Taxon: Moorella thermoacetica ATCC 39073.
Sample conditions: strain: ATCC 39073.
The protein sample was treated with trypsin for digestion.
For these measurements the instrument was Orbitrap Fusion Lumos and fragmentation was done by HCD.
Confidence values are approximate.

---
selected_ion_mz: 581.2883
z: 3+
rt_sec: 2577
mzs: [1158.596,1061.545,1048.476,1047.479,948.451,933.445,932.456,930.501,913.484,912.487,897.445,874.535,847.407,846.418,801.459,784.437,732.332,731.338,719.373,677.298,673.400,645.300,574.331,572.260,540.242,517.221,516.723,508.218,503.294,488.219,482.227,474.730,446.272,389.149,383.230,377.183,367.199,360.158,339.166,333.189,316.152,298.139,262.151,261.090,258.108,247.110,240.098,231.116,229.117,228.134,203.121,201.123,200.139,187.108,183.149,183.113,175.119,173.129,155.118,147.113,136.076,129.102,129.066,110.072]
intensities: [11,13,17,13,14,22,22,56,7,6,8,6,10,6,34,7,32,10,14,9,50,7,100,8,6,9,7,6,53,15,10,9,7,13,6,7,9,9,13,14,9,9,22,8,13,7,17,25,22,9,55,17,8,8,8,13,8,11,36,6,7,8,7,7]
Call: GGNQQVPLTGLHYDSR (good)
Bond coverage: 9 of 15
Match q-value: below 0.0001
Measured neutral mass: 1740.843 Da
Stretches of unproven order: G1-V6, G10-L11
Fragment assignments: 175.119 (y1+), 262.151 (y2+), 377.183 (y3+), 540.242 (y4+), 677.298 (y5+), 847.407 (y7+), 948.451 (y8+), 474.730 (y8++), 1061.545 (y9+), 1158.596 (y10+), 360.158 (y3-NH3+), 110.072 (imm(H)), 136.076 (imm(Y))